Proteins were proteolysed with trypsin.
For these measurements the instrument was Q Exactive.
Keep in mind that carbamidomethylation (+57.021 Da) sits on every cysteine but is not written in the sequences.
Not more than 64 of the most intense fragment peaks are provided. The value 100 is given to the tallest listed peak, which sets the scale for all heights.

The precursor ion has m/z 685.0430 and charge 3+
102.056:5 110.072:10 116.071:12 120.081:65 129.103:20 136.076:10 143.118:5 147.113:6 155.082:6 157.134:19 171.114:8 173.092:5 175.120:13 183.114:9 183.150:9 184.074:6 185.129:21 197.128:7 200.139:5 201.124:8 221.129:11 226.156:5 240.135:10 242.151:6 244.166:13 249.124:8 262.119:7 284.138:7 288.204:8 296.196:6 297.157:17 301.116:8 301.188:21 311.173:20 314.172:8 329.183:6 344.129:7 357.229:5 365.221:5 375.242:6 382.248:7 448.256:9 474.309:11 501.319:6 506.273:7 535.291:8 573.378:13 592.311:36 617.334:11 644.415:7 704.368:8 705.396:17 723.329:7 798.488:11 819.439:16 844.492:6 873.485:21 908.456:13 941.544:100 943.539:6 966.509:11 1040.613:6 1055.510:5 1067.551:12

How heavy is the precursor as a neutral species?
2052.107 Da = 3 × (m/z − 1.00728).

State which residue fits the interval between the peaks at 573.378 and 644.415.
Here the gap is 71.037, a match for alanine (A) with its residue mass of 71.037.

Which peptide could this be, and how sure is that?
KFVVVANDITFNIGSFGPK (99%)

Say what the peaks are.
147.113 -> y1, 244.166 -> y2, 301.188 -> y3, 448.256 -> y4, 535.291 -> y5, 592.311 -> y6, 705.396 -> y7, 819.439 -> y8, 966.509 -> y9, 1067.551 -> y10, 375.242 -> b3, 474.309 -> b4, 573.378 -> b5, 644.415 -> b6, 873.485 -> b8, 129.103 -> y1-18, 226.156 -> y2-18, 357.229 -> b3-18, 301.116 -> int AND, 120.081 -> imm. F

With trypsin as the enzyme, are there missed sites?
The sequence shows 1: after K1.

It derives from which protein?
Acetyl-CoA carboxylase (NCU08535, Q7SBL5), residues 1609 to 1627.

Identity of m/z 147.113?
The annotation at m/z 147.113 is y1, which stands for the last residue (K), charge 1+.

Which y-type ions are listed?
y1, y2, y3, y4, y5, y6, y7, y8, y9 and y10.